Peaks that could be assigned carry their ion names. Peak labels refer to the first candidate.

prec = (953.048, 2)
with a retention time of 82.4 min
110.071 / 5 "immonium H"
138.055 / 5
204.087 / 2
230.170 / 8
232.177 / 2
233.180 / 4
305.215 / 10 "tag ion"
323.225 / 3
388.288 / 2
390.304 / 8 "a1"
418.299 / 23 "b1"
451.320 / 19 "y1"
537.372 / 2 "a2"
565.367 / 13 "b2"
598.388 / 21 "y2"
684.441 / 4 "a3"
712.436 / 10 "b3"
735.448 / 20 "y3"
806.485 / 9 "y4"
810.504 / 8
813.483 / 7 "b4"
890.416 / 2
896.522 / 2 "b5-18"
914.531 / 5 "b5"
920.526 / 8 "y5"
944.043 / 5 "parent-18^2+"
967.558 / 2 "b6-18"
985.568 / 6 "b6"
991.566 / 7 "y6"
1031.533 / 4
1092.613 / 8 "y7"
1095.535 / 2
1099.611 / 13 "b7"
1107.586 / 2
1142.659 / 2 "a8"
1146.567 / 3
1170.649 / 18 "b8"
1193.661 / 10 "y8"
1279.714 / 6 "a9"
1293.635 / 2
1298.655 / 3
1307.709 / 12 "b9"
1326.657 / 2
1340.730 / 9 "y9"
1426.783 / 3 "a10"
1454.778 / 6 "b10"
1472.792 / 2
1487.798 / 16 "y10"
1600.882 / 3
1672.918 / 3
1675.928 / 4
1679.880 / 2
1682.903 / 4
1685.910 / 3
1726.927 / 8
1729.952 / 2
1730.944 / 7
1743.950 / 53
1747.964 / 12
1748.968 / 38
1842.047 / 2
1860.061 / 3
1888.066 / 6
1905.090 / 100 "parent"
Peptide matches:
  [+304.2071]-LFFTTANAHFK[+304.2071] 0.99
PTMs: a TMTpro tag on the N-terminus and a TMTpro tag on K11
Molecular formula: C79[13C]14H139N17[15N]4O21
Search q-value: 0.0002
Species: Rattus norvegicus
Observed mass: 1904.081 Da

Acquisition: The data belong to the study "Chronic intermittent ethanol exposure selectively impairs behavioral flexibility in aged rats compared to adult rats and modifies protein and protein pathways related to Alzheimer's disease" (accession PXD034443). Material from Rattus norvegicus was analysed. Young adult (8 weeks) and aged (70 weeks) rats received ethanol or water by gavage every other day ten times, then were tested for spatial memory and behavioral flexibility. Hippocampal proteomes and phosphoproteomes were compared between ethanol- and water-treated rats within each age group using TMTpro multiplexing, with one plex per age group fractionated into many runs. The sample: material: hippocampus; time: young adult (8 weeks old at start); tmt mix: ethanol gavage and water gavage rats; fraction: 3. The peptides result from digestion with trypsin. The mass spectrometer used for acquisition was Q Exactive HF.